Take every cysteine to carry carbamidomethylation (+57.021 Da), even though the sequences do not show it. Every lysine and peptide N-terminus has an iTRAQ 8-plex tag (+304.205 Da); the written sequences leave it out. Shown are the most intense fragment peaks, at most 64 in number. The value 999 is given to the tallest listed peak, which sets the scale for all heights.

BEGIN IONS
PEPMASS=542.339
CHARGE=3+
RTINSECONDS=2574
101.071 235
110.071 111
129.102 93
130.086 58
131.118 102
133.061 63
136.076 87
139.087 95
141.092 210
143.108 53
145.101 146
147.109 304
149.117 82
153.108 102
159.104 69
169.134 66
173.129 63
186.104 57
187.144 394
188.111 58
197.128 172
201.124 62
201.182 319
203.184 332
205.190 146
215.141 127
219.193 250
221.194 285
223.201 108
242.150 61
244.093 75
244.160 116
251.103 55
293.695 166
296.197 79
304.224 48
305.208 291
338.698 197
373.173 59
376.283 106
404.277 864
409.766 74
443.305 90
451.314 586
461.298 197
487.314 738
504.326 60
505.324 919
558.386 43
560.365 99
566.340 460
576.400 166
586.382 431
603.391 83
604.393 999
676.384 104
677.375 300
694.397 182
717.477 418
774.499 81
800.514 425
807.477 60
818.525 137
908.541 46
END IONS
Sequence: VTVLTLQDK
ID confidence: very high
Mods: only the fixed ones
Chemical formula: C59[13C]14H129N17[15N]2O21
Matched intensity: 59%
Bonds covered: 8 of 8
Neutral mass: 1623.995 Da
Residues whose order the peaks leave open: none
Ion assignments: y1 at 451.314; y2 at 566.340; y3 at 694.397; y4 at 807.477; b1 at 404.277; b2 at 505.324; b3 at 604.393; b4 at 717.477; b5 at 818.525; y3-H2O at 676.384; y3-NH3 at 677.375; y3-H2O^2 at 338.698; b2-H2O at 487.314; b3-H2O at 586.382; b5-H2O at 800.514; a1 at 376.283; a3 at 576.400; internal-LQ at 242.150; Imm-Q at 101.071; tag ion at 305.208

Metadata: This one is from Capra hircus. Conditions of this sample: strain: Anhui white goat; material: ovary; itraq mix: prepubertal and pubertal ovaries. Proteins were digested with trypsin. Source instrument: Q Exactive HF.